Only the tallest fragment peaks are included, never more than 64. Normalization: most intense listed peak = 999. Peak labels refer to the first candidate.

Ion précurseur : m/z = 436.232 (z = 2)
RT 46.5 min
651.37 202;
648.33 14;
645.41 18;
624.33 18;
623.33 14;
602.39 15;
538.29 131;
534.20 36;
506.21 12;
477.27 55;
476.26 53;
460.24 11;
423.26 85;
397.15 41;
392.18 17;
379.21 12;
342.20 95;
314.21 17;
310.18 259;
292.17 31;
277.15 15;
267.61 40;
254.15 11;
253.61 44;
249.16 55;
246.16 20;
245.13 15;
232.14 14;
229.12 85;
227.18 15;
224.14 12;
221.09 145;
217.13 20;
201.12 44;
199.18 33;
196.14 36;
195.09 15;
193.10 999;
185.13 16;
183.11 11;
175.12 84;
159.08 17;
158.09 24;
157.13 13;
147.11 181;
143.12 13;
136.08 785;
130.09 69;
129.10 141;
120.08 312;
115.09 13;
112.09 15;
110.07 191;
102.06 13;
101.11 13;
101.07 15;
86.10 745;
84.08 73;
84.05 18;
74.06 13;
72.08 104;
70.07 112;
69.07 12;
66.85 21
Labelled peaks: {"immonium K-NH3": 84.08, "immonium L/I": 86.10, "immonium K": 101.11, "y1-H2O": 129.10, "y1-NH3": 130.09, "immonium Y": 136.08, "y1": 147.11, "a2": 193.10, "int LD-CO": 201.12, "b2": 221.09, "int LD": 229.12, "int YL-CO": 249.16, "int YL": 277.15, "y2-H2O": 292.17, "y2": 310.18, "int LDI": 342.20, "int YLD": 392.18, "y3": 423.26, "y4": 538.29, "y5": 651.37}
Hits:
- GYLDIYK (0.99)
Mods: none
Calculated monoisotopic mass: 870.4487 Da
Matched intensity: 72%
Cleavages seen: 5 of 6
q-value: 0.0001
Source protein: Fic family protein (MXAN_2985, Q1D829)
Observed mass: 870.449 Da

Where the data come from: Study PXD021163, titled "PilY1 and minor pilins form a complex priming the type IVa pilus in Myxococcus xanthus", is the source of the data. Species of origin: Myxococcus xanthus DK 1622. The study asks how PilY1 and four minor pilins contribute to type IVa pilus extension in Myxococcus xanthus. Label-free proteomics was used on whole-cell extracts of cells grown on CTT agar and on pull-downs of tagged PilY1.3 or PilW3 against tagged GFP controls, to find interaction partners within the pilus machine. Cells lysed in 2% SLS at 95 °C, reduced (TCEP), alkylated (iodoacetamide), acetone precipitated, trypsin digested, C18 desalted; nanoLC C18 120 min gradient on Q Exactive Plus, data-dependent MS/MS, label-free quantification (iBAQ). Protein digestion was performed with trypsin.